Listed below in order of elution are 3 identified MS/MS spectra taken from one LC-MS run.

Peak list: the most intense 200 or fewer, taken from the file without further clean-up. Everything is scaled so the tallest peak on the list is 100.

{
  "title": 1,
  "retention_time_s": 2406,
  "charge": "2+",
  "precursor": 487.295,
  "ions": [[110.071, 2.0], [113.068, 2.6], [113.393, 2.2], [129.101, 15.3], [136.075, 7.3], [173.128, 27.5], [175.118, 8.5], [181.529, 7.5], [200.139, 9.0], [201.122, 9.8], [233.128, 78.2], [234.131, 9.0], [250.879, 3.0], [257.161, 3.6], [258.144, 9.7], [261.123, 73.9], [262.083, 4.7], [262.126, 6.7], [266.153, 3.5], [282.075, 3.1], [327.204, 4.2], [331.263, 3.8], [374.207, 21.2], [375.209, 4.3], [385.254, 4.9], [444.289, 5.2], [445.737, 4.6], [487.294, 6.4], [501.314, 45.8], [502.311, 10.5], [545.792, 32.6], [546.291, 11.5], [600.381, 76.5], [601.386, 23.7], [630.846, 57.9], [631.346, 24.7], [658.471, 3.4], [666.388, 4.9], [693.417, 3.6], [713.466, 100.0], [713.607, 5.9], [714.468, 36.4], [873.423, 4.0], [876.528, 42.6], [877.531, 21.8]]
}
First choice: PYIVGAVVR
Confidence: 99%
PTMs: none | Cleavages seen: 6 of 8 | Measured neutral mass: 972.575 Da
Peaks accounted for: 136.075 Imm-Y, 175.118 y1+, 233.128 a2+, 234.131 a2+ 13C, 257.161 y2-NH3+, 261.123 b2+, 262.126 b2+ 13C, 327.204 int(VGAV), 374.207 b3+, 375.209 b3+ 13C, 444.289 y4+, 487.294 parent++, 501.314 y5+, 600.381 y6+, 601.386 y6+ 13C, 713.466 y7+, 714.468 y7+ 13C, 876.528 y8+, 877.531 y8+ 13C

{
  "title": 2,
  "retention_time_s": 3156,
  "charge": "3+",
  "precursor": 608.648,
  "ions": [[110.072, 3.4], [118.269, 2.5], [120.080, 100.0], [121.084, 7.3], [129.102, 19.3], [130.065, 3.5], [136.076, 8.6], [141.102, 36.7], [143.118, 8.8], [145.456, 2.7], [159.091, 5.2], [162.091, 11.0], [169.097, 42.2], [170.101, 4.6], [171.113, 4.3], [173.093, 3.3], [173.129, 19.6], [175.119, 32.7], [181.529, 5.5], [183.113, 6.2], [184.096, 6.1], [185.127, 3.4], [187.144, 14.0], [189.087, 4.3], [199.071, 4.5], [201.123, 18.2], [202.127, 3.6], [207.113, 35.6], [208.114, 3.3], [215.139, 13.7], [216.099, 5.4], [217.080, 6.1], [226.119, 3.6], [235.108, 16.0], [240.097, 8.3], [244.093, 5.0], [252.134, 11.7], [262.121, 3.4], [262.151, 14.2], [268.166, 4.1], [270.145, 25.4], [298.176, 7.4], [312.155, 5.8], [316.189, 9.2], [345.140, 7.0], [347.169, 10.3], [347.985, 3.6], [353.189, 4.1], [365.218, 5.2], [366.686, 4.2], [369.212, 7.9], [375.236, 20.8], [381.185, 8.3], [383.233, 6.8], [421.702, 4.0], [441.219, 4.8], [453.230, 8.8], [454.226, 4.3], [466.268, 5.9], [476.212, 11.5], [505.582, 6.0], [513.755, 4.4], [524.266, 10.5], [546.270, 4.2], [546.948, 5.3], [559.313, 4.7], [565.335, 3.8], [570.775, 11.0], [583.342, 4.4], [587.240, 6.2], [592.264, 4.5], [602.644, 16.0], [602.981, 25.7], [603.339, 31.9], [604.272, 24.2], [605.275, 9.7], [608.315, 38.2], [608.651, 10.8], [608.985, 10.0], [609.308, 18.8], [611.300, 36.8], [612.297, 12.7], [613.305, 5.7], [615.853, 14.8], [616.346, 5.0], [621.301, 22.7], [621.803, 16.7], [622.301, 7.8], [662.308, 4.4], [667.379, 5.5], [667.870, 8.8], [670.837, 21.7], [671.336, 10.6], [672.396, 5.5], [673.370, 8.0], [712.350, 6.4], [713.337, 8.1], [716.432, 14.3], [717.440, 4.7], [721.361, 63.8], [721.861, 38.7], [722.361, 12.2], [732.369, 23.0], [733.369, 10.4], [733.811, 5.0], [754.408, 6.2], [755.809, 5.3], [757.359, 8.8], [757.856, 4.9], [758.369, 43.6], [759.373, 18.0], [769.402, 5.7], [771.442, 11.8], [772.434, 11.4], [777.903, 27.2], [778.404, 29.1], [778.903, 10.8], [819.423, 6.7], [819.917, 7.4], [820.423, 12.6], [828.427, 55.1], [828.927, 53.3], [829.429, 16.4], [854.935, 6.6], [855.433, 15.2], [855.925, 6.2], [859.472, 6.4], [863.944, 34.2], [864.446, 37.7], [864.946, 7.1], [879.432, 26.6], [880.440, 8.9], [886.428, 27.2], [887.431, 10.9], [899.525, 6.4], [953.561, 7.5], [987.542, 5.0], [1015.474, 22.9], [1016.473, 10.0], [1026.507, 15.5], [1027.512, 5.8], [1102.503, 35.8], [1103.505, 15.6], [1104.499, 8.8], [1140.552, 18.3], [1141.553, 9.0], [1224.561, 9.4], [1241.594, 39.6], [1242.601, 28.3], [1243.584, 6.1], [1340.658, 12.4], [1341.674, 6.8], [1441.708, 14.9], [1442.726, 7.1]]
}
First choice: PATLTVTNFFKQEGDR
Confidence: 99%
PTMs: none | Cleavages seen: 14 of 15 | Measured neutral mass: 1822.922 Da
Peaks accounted for: 120.080 Imm-F, 121.084 Imm-F 13C, 141.102 a2+, 169.097 b2+, 170.101 b2+ 13C, 173.093 int(AT), 173.129 int(TV-CO), 175.119 y1+, 183.113 int(TV-H2O), 187.144 int(TL-CO), 201.123 int(TV), 202.127 int(TV) 13C, 215.139 int(TL), 216.099 int(TN), 252.134 b3-H2O+, 262.121 int(NF), 270.145 b3+, 298.176 int(TLT-H2O), 316.189 int(TLT), 347.169 y3+, 365.218 b4-H2O+, 366.686 y6++, 383.233 b4+, 466.268 b5-H2O+, 476.212 y4+, 513.755 y8++, 565.335 b6-H2O+, 570.775 y9++, 583.342 b6+, 587.240 y5-NH3+, 602.644 parent-H2O+++, 602.981 parent-NH3+++, 604.272 y5+, 605.275 y5+ 13C, 608.651 parent+++, 608.985 parent+++ 13C, 621.301 y10++, 621.803 y10++ 13C, 622.301 y10++ 13C2, 670.837 y11++, 671.336 y11++ 13C, 712.350 y12-H2O++, 721.361 y12++, 721.861 y12++ 13C, 722.361 y12++ 13C2, 732.369 y6+, 733.369 y6+ 13C, 777.903 y13++, 778.404 y13++ 13C, 778.903 y13++ 13C2, 819.423 y14-H2O++, 819.917 y14-NH3++, 820.423 y14-NH3++ 13C, 828.427 y14++, 828.927 y14++ 13C, 829.429 y14++ 13C2, 854.935 y15-H2O++, 855.433 y15-NH3++, 863.944 y15++, 864.446 y15++ 13C, 864.946 y15++ 13C2, 879.432 y7+, 880.440 y7+ 13C, 1026.507 y8+, 1027.512 y8+ 13C, 1140.552 y9+, 1141.553 y9+ 13C, 1224.561 y10-NH3+, 1241.594 y10+, 1242.601 y10+ 13C, 1340.658 y11+, 1441.708 y12+

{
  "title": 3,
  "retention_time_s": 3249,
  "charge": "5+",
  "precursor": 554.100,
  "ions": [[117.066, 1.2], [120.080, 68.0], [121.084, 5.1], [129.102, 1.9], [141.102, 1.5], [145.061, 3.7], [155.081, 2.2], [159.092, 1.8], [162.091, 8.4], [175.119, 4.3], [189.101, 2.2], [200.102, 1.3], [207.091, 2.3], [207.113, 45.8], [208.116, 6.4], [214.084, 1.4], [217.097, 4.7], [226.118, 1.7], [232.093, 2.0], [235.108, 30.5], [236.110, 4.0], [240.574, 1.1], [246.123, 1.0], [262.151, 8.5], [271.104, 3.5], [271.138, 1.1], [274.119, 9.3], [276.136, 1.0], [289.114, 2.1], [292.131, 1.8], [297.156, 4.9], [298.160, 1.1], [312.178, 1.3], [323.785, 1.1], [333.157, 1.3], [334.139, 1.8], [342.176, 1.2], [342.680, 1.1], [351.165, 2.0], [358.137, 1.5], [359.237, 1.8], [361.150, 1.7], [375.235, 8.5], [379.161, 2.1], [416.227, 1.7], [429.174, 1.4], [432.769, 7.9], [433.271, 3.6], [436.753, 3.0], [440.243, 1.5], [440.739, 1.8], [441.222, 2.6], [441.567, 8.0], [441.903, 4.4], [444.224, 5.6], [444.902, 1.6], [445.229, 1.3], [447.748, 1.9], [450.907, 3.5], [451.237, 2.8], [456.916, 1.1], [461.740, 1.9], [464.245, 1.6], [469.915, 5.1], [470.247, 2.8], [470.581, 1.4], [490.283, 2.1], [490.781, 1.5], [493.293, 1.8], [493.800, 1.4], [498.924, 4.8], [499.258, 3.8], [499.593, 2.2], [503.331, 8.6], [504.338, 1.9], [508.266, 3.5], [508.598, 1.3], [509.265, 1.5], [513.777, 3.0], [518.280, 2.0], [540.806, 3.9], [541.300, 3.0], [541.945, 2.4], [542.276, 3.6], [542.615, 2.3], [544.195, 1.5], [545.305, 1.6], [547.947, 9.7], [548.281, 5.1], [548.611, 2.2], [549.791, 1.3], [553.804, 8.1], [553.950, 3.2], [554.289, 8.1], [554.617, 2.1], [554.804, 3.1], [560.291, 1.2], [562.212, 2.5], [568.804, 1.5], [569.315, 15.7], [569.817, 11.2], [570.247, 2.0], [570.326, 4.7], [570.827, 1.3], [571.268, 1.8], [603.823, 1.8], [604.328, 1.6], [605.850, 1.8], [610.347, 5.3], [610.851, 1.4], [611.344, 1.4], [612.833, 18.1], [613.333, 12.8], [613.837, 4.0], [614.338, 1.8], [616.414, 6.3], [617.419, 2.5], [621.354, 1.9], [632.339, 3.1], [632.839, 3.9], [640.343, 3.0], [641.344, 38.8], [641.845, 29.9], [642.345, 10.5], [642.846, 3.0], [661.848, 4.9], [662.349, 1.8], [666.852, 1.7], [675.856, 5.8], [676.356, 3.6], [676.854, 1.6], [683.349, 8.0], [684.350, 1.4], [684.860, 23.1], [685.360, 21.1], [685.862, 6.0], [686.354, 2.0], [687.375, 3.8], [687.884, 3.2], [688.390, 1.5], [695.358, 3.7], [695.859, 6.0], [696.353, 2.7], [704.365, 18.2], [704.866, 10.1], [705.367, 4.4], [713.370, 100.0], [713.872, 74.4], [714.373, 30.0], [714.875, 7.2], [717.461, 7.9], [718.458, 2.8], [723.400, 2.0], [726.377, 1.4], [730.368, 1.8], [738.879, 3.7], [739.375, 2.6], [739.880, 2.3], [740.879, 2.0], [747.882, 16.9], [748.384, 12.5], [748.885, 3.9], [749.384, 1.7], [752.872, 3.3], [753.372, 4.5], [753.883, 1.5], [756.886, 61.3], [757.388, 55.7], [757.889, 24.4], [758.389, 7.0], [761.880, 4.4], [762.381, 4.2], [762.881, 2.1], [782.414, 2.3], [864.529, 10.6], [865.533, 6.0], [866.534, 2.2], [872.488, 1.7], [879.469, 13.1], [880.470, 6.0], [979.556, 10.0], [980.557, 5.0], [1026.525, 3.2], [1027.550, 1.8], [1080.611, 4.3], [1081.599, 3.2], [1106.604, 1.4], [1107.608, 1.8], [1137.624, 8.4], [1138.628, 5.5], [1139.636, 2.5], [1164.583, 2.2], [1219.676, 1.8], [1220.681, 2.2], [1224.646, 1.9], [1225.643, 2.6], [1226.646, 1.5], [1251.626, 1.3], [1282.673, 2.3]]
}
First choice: FSPKEHPVLALPGAPAQFPVLEEHR
Confidence: 99%
PTMs: none | Cleavages seen: 15 of 24 | Measured neutral mass: 2765.464 Da
Peaks accounted for: 120.080 Imm-F, 121.084 Imm-F 13C, 175.119 y1+, 207.113 a2+, 208.116 a2+ 13C, 217.097 b2-H2O+, 226.118 int(PGA), 235.108 b2+, 236.110 b2+ 13C, 297.156 int(PAQ), 298.160 int(PAQ) 13C, 312.178 y2+, 342.176 y5++, 440.243 y7++, 441.222 y3+, 441.567 y11+++, 441.903 y11+++ 13C, 444.224 int(PAQF), 445.229 int(PAQF) 13C, 461.740 b8++, 513.777 y8++, 518.280 b9++, 568.804 y9-H2O++, 610.347 b11++, 610.851 b11++ 13C, 640.343 int(PAQFPV), 661.848 y11++, 662.349 y11++ 13C, 683.349 y5+, 684.350 y5+ 13C, 687.375 b13++, 782.414 y6+, 879.469 y7+, 880.470 y7+ 13C, 1026.525 y8+, 1106.604 b10+, 1107.608 b10+ 13C, 1219.676 b11+, 1220.681 b11+ 13C, 1225.643 y10+, 1226.646 y10+ 13C

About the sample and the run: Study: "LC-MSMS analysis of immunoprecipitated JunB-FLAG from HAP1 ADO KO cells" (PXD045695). The biological source of the sample is Homo sapiens. The study asks whether N-terminal cysteine proteins are acetylated by NatA or oxidised by the oxygen-sensing enzyme ADO. Here, FLAG-tagged JunB was immunoprecipitated from ADO knockout HAP1 cells treated with control siRNA or siRNA against NAA10 or NAA20, with two biological replicates each. The JunB N-terminal acetylation status was then determined by LC-MS/MS. Sample details: strain: HAP1; material: cells; genotype: ADO knockout, transfected with JUNB-FLAG plasmid; health: chronic myelogenous leukemia derived cell line; treatment: non-targeting control siRNA; dose: 25 nM siRNA; medium: IMDM; extract: JUNB-FLAG immunoprecipitation (Flag-Trap), Arg-C digest. Precursors were fragmented using HCD; instrument: Orbitrap Eclipse.